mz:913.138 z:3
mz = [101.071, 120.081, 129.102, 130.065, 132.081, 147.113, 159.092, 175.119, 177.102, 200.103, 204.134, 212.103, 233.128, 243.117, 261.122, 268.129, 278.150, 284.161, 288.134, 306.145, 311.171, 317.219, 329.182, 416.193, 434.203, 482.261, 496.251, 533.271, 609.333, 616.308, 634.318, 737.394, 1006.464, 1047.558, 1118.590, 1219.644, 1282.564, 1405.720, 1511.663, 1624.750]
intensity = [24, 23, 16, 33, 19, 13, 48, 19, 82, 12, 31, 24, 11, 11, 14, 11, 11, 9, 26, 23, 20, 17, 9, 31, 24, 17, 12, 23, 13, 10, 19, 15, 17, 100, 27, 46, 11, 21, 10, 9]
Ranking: {"(cam)-FTQVTPTSLTAQWTAPNVQLTGYR": "75%"}
Neutral mass: 2736.392 Da
Matched peaks: 1047.56 = y9, 177.10 = a1, 159.09 = imm(W), 1219.64 = y11, 416.19 = b3-H2O, 1118.59 = y10, 288.13 = b2-H2O, 212.10 = internal-PN, 434.20 = b3, 101.07 = imm(Q), 120.08 = imm(F), 306.15 = b2, 533.27 = b4, 1405.72 = y12, 311.17 = internal-PNV, 634.32 = b5, 175.12 = y1, 737.39 = y6, 609.33 = y5, 200.10 = internal-AQ, 496.25 = y4, 278.15 = a2, 616.31 = b5-H2O, 329.18 = internal-TQV

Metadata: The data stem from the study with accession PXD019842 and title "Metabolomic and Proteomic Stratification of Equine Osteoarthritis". This sample is of Equus caballus origin. Synovial fluid treated with hyaluronidase and filtered; native or ProteoMiner-depleted; trypsin (plus Lys-C for depleted) digestion; nanoLC Q Exactive, 60, 90 or 120 min gradients. Experimental condition: material: synovial fluid; extract: ProteoMiner depleted. The digest was prepared with trypsin. The experiment used Q Exactive as its mass spectrometer.